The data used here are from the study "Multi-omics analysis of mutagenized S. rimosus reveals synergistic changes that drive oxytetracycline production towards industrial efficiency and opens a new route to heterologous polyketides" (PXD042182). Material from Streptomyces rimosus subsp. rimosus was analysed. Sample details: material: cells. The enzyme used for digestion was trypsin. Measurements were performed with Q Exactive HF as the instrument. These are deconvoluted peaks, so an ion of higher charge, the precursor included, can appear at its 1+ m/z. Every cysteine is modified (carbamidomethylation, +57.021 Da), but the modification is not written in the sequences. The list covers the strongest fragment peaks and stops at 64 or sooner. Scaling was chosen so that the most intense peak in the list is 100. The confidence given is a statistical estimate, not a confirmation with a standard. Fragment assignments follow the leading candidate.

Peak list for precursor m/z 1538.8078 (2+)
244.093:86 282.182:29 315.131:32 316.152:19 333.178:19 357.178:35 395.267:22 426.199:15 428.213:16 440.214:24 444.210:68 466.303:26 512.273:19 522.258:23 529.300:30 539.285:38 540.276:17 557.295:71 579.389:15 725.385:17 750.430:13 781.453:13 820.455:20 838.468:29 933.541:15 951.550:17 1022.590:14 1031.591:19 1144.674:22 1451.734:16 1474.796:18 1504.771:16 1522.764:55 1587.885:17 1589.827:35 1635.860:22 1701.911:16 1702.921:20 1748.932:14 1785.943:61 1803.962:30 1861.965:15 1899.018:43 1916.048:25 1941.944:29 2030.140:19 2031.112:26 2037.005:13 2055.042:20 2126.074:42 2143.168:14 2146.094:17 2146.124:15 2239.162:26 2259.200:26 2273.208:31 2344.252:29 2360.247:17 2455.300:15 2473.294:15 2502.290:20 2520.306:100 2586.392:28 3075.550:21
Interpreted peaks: y18 (1941.944); y19 (2055.042); y20 (2126.074); y21 (2239.162); y24 (2520.306); b3 (316.152); b4 (444.210); b5 (557.295); b7 (725.385); b8 (838.468); b9 (951.550); b10 (1022.590); b15 (1587.885); b18 (1916.048); b19 (2031.112); b20 (2146.094); b21 (2259.200); b22 (2360.247); b23 (2473.294); b24 (2586.392); y19-H2O (2037.005); y24-H2O (2502.290); b4-H2O (426.199); b5-H2O (539.285); b5-NH3 (540.276); b8-H2O (820.455); b9-H2O (933.541); b18-NH3 (1899.018); b23-H2O (2455.300); a5 (529.300); int DQ (244.093); int LPA (282.182); int NEA (315.131); int DQL (357.178); int LPAL (395.267); int LNEA (428.213); int PALLA (466.303); int PALLAL (579.389)
Call: TVDQLPALLALSDLHLTNDDLTLLNEASA, 0.98
Mods: none
Molecular formula: C134H222N34O48
Calculated monoisotopic mass: 3075.5976 Da
Precursor mass error: +1.1 ppm
Matched intensity: 65%
Backbone bonds with an ion: 16 of 28
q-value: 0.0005
Source protein: General stress protein 69 (yhdN7, A0ABY3Z3K4)
Residues: 287-315
Order not shown by the fragments: T1-D3, P6-A7, S12-H15, L16-N18, N25-A29